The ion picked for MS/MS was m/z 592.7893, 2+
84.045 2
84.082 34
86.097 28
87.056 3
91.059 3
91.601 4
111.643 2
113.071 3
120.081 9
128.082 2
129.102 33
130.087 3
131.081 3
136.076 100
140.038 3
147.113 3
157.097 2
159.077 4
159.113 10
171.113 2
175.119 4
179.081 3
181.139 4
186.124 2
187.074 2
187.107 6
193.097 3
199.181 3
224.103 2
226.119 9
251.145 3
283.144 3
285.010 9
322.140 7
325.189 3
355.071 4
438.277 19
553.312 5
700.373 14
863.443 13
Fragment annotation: 181.14 y1 +R[+6.0201]; 438.28 y4 +GIS; 700.37 y6 +FD; 863.44 y7 +Y; 159.08 b2 +TG; 322.14 b3 +Y; 251.15 y2-NH3; 131.08 a2; 171.11 int GI; 86.10 L/I immonium; 120.08 F immonium; 136.08 Y immonium
Peptide call: TGYYFDGISR[+6.0201]
Reliability: 99%
Chemical formula: C48[13C]6H75N13O17 | Explained intensity: 55% | Bonds covered: 5 of 9 | From protein: Fibulin-1 (FBLN1, P23142) | Species: Homo sapiens | Measured neutral mass: 1183.564 Da

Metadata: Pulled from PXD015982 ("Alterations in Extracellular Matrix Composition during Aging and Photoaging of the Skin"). In terms of species, the sample is from Homo sapiens. Experimental condition: material: skin, forearm (sun-exposed); extract: cellular fraction (NaCl/CHAPS). Digestion enzyme: trypsin. Instrument used: LTQ Orbitrap Velos.